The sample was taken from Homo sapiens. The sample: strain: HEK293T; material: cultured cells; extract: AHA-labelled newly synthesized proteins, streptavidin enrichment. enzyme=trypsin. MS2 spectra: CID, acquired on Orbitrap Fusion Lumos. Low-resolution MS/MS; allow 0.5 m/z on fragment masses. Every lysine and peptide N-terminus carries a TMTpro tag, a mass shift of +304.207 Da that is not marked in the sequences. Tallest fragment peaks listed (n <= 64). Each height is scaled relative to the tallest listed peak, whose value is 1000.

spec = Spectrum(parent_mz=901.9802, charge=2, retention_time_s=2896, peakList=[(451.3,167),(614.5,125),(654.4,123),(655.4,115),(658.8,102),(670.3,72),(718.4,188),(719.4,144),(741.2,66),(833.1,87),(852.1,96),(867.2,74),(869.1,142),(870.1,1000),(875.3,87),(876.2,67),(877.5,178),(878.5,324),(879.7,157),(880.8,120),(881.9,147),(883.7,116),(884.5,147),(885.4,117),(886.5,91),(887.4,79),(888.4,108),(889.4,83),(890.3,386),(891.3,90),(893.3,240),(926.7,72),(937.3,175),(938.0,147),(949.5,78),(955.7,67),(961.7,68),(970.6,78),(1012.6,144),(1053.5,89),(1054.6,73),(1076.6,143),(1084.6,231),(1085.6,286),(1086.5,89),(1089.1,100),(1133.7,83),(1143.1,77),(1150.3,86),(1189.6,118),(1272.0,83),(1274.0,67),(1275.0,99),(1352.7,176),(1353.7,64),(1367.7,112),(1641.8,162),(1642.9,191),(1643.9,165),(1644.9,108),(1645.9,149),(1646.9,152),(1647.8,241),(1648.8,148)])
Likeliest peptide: MSFYNELYK
Chance of being right: 90%
Runners-up: none in contention
PTMs: only the fixed ones
Elemental formula: C72[13C]14H129N13[15N]4O22S
Monoisotopic mass: 1801.9570 Da
Error: -6.2 ppm
Explained intensity: 15%
Cleavages seen: 6 of 8
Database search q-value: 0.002
Source protein: Nucleoporin NUP188 (NUP188, Q5SRE5)
Residues: 471-479
Species: Homo sapiens
Measured neutral mass: 1801.946 Da
Annotated peaks: y1 = 451.3, y2 = 614.5, b3 = 670.3, precursor-H2O^2+ = 893.3, y5 = 970.6, b6 = 1076.6, y6 = 1133.7, b7 = 1189.6, b8 = 1352.7, b8 isotope = 1353.7, y8 = 1367.7